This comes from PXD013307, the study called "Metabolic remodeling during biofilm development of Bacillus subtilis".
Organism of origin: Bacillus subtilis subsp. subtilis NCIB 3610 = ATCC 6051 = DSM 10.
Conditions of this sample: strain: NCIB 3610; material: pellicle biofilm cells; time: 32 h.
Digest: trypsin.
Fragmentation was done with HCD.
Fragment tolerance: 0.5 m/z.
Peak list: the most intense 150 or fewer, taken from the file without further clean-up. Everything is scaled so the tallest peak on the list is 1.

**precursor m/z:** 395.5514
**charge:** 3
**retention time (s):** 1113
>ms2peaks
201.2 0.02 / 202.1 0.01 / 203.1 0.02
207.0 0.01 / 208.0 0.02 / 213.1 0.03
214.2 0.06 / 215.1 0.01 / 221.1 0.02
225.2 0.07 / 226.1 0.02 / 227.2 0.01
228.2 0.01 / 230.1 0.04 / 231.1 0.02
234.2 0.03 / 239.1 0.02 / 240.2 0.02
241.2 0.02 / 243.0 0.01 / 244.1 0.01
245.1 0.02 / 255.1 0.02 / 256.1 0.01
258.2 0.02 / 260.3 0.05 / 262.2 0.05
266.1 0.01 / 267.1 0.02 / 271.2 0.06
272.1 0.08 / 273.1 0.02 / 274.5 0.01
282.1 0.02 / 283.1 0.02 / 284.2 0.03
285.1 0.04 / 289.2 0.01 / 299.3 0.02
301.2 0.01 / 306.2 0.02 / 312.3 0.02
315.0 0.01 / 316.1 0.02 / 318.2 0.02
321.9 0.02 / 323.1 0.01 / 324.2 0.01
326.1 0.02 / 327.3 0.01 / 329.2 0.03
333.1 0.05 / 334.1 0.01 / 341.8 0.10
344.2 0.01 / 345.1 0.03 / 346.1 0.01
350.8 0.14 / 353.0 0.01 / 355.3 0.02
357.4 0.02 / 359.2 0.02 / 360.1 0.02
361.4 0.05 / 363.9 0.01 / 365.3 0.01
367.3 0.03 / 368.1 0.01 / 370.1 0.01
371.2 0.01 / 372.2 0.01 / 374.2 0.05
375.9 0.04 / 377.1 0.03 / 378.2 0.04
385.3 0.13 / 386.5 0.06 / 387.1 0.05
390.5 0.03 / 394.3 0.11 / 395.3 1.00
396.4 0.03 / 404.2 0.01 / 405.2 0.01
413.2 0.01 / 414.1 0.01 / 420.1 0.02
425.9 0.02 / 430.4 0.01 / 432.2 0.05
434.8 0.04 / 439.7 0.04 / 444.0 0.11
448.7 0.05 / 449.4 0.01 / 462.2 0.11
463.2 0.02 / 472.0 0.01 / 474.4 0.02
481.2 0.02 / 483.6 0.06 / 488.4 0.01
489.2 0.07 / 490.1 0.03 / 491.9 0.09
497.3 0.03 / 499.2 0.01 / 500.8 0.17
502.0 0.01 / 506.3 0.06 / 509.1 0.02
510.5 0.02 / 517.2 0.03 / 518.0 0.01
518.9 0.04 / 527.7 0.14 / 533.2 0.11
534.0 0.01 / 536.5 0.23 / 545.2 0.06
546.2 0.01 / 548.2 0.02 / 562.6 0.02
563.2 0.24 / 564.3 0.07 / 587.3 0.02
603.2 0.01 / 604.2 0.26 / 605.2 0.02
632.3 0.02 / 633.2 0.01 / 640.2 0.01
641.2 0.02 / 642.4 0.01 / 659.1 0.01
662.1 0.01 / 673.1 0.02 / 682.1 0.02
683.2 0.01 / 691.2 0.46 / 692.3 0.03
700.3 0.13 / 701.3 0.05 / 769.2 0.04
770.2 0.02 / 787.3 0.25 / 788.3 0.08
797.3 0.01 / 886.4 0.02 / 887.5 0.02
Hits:
* LANVSHTTVSR 0.99
Modified residues: none; Theoretical neutral mass: 1183.6309 Da; Precursor mass error: +1.2 ppm; Explained intensity: 24%; Protein: Probable HTH-type transcriptional repressor ExuR (exuR, Q9JMQ1); Residues whose order the peaks leave open: T7-V9, S10-R11
Peak assignments: 262.2 [y2]; 271.2 [a3]; 350.8 [y6++]; 444.0 [y8++]; 462.2 [y4 or b9++]; 500.8 [y9++]; 536.5 [y10++]; 563.2 [y5]; 564.3 [y5 M+1]; 700.3 [y6]; 701.3 [y6 M+1]; 787.3 [y7]; 788.3 [y7 M+1]; 886.4 [y8]; 887.5 [y8 M+1]